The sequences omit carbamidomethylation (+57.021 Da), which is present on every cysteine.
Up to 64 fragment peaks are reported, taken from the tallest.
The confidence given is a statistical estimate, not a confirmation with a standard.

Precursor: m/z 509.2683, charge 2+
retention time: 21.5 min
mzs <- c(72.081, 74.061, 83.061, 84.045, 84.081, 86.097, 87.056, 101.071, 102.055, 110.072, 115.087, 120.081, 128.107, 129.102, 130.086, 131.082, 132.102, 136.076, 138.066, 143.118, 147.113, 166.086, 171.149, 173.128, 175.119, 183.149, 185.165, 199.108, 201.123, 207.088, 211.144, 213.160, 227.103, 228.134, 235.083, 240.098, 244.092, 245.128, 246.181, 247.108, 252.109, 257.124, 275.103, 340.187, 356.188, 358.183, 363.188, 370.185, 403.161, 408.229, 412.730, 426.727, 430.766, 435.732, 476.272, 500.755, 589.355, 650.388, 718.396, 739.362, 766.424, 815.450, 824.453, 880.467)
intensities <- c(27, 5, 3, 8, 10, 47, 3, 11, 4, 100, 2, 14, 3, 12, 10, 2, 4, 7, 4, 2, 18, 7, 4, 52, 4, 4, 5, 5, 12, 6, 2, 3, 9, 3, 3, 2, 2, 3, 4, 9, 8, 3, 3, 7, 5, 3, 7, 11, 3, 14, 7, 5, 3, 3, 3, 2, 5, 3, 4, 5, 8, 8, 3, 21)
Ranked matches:
1. HNSRPFIF [unlikely]
Precursor neutral mass: 1016.522 Da
Peak identities: imm. L/I at 86.10 | imm. N at 87.06 | imm. H at 110.07 | imm. F at 120.08 | y1+ at 166.09 | b2-NH3+ at 235.08 | b2+ at 252.11 | NSR internal at 358.18 | b6++ at 370.19 | y3-H2O+ at 408.23 | b7++ at 426.73 | p-NH3++ at 500.76 | b6+ at 739.36 | y6+ at 766.42 | y7+ at 880.47

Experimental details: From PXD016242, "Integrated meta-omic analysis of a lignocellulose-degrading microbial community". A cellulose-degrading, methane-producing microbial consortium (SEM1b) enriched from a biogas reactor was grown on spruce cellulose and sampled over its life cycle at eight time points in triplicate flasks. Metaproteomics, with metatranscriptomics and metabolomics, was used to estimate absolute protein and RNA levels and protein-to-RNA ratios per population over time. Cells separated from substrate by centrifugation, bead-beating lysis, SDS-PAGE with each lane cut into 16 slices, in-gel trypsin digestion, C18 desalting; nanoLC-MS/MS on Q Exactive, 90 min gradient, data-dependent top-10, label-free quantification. The sample: organism: SEM1b microbial consortium (Ruminiclostridium thermocellum, Coprothermobacter proteolyticus, Methanothermobacter thermautotrophicus and others); material: cells from culture; medium: spruce cellulose medium; time: 38 h. Proteins were subjected to digestion with trypsin. Data were collected with HCD fragmentation on Q Exactive.